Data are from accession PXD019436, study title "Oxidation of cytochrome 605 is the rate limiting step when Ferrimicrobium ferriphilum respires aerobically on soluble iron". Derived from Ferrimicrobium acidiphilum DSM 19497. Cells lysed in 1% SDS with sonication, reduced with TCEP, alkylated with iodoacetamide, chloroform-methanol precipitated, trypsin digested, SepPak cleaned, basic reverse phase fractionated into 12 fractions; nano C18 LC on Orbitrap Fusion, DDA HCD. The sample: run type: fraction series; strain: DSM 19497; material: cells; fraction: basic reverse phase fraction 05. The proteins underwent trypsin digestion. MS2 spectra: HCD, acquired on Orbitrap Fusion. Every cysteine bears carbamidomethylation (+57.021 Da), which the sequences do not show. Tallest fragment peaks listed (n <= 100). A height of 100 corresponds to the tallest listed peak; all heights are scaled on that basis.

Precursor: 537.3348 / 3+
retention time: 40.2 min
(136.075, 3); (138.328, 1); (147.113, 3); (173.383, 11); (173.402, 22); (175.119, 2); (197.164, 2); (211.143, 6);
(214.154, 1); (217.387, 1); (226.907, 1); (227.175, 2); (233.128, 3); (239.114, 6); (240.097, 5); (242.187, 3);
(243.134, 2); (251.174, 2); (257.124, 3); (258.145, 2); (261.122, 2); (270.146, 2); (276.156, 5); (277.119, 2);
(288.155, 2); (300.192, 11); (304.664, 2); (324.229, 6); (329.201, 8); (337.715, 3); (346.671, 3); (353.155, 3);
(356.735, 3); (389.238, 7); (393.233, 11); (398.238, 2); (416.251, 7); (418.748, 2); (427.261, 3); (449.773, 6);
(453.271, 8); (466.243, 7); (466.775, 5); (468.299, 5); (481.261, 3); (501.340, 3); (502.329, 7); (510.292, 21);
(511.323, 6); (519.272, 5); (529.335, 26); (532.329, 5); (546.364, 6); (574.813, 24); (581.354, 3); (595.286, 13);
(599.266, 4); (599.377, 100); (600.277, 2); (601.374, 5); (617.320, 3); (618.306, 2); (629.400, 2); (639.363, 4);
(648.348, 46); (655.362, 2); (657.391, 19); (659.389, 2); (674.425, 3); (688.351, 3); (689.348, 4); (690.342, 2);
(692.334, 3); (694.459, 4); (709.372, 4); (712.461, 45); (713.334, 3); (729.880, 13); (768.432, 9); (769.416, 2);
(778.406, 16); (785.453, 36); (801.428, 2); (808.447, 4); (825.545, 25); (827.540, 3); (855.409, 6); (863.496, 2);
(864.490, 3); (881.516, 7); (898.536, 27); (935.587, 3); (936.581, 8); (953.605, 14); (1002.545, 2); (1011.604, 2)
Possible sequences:
- KISSIQQLLPLLEK: 99%
Formula: C74H132N18O21 | Precursor error: +0.7 ppm | Intensity explained: 58% | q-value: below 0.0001 | Taxon: Ferrimicrobium acidiphilum | Neutral mass: 1608.983 Da
Peak annotations: 147.113 y1 | 276.156 y2 | 389.238 y3 | 502.329 y4 | 599.377 y5 | 300.192 y5++ | 712.461 y6 | 356.735 y6++ | 825.545 y7 | 953.605 y8 | 242.187 b2 | 416.251 b4 | 529.335 b5 | 657.391 b6 | 329.201 b6++ | 785.453 b7 | 393.233 b7++ | 898.536 b8 | 449.773 b8++ | 258.145 y2-H2O | 935.587 y8-H2O | 936.581 y8-NH3 | 468.299 y8-H2O++ | 532.329 y9-H2O++ | 398.238 b4-H2O | 511.323 b5-H2O | 768.432 b7-NH3 | 881.516 b8-NH3 | 501.340 a5 | 629.400 a6 | 211.143 internal LP | 227.175 internal LL | 243.134 internal LE | 257.124 internal QQ | 270.146 internal ISS-H2O | 288.155 internal ISS | 324.229 internal LLP | 453.271 internal PLLE